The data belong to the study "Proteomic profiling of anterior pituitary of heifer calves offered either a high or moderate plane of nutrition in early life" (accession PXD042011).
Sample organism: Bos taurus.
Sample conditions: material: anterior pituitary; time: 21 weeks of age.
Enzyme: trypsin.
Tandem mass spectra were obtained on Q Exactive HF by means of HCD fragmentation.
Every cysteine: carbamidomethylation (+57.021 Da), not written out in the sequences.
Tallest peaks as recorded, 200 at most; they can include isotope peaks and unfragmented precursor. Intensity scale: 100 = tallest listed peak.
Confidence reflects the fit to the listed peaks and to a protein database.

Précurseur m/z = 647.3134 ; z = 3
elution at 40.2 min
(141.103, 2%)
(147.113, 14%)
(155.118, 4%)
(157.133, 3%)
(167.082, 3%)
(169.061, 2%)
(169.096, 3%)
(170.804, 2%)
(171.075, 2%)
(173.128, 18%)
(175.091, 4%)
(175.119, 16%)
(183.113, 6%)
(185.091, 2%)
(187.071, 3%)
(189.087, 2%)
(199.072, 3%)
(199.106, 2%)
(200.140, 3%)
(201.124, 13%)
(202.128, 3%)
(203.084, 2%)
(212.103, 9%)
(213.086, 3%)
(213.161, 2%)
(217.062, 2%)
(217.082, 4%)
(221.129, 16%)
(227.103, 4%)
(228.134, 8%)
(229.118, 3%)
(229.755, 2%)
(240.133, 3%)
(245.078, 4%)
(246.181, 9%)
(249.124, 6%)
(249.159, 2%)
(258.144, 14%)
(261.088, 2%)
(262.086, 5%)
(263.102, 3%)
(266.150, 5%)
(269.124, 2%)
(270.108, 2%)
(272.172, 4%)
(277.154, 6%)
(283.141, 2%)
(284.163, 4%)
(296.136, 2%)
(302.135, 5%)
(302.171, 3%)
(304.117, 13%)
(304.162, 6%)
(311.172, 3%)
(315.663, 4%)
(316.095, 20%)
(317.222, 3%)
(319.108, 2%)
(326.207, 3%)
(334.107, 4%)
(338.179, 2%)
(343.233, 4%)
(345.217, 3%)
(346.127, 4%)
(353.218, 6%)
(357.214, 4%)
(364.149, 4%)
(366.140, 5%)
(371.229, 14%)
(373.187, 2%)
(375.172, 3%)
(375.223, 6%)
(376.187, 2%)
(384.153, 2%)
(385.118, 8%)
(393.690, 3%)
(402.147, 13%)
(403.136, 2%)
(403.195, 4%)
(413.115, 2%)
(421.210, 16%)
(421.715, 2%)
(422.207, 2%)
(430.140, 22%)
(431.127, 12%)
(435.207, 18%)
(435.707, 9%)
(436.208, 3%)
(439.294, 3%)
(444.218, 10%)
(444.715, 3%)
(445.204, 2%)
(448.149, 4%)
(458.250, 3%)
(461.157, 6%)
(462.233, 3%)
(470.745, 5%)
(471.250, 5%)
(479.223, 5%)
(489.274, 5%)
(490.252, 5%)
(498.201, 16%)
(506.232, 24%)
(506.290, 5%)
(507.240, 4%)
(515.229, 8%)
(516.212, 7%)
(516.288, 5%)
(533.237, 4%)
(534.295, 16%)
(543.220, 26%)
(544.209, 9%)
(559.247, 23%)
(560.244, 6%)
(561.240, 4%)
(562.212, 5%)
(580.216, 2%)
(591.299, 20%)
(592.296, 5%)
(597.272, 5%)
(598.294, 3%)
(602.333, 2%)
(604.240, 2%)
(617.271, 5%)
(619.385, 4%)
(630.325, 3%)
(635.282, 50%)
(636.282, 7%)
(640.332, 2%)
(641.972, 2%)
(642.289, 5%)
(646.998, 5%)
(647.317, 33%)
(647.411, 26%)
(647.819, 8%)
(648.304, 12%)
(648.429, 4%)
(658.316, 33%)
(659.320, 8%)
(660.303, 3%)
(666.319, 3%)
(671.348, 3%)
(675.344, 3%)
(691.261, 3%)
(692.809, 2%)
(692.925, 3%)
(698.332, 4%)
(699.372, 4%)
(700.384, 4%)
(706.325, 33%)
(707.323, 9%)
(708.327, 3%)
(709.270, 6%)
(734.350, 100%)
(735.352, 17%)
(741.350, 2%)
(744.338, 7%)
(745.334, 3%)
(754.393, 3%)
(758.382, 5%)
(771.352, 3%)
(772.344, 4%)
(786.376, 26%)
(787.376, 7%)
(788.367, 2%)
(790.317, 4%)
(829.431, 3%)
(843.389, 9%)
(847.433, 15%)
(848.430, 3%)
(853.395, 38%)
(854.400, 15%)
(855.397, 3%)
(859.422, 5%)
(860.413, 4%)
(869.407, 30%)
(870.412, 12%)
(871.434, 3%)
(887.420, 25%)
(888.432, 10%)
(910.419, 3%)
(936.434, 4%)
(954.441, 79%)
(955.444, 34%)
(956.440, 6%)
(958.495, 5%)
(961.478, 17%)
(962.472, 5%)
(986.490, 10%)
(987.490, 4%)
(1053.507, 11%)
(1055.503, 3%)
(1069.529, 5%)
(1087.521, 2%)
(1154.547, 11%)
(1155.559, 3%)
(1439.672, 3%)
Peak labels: 147.11 y1; 246.18 y2; 375.22 y3; 490.25 y4; 591.30 y5; 706.33 y6; 853.40 y7; 954.44 y8; 1053.51 y9; 1154.55 y10; 217.08 b2; 373.19 b3; 559.25 b5; 658.32 b6; 786.38 b7; 393.69 b7 2+; 887.42 b8; 444.22 b8 2+; 986.49 b9; 357.21 y3-H2O; 936.43 y8-H2O; 199.07 b2-H2O; 869.41 b8-H2O; 435.21 b8-H2O 2+; 1069.53 b10-H2O; 666.32 b12-H2O 2+; 189.09 a2; 758.38 a7; 859.42 a8; 958.50 a9; 647.32 prec 3+; 284.16 int TVT-H2O; 302.17 int TVT; 346.13 int TDE; 364.15 int TFD; 435.71 b8-H2O 2+ 13C; 436.21 b8-H2O 2+ 13C2; 659.32 b6 13C; 707.32 y6 13C; 708.33 y6 13C2; 787.38 b7 13C; 854.40 y7 13C; 855.40 y7 13C2; 870.41 b8-H2O 13C; 955.44 y8 13C; 956.44 y8 13C2; 987.49 b9 13C; 1155.56 y10 13C
Possible identities:
- DTRGEVQTVTFDTDEVK (99%)
Modifications: none
Intensity explained: 38%
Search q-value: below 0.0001
Measured neutral mass: 1938.918 Da
Residues the ladder does not order: D1-T2, G4-E5
Further peaks fit a co-eluting peptide: EGM[Oxidation]NIVEAMER/2 at m/z 647.79, with 175.12 y1; 187.07 b2; 304.16 y2; 334.11 b3; 448.15 b4; 635.28 y5; 660.30 b6; 734.35 y6; 847.43 y7; 961.48 y8